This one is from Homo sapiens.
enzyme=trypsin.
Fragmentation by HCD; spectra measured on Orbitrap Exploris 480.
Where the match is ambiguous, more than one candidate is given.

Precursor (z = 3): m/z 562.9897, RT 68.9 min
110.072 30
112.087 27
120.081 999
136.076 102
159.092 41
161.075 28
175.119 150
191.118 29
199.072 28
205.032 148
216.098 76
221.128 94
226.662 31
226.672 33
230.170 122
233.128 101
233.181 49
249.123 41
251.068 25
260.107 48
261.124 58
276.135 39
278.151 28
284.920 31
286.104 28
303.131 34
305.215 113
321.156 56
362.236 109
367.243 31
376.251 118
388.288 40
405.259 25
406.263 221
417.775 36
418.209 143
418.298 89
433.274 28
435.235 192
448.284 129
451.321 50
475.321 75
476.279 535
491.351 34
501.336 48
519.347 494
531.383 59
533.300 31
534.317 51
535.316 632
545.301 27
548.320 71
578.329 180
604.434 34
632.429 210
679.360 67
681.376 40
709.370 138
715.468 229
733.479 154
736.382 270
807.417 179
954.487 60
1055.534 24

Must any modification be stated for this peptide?
Yes, it has a TMTpro tag on the N-terminus.

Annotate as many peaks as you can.
175.119	y1
435.235	y3
548.320	y4
679.360	y5
736.382	y6
807.417	y7
954.487	y8
1055.534	y9
406.263	b1
519.347	b2
632.429	b3
733.479	b4
321.156	y2-NH3
418.209	y3-NH3
501.336	b2-H2O
715.468	b4-H2O
491.351	a2
604.434	a3
221.128	internal TF-CO
233.128	internal PY-CO
249.123	internal TF
260.107	internal AGM
261.124	internal PY
276.135	internal FAG
112.087	R-NH3 immonium
120.081	F immonium
136.076	Y immonium
305.215	cleaved tag

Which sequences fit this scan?
[TMTpro]-TLITFAGMIPYR, probability 99%

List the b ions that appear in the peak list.
b1, b2, b3 and b4.

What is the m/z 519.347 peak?
The m/z 519.347 peak is b2, meaning the first 2 residues (TL), charge 1+.

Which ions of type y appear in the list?
y1, y3, y4, y5, y6, y7, y8 and y9.

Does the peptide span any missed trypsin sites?
No missed cleavages.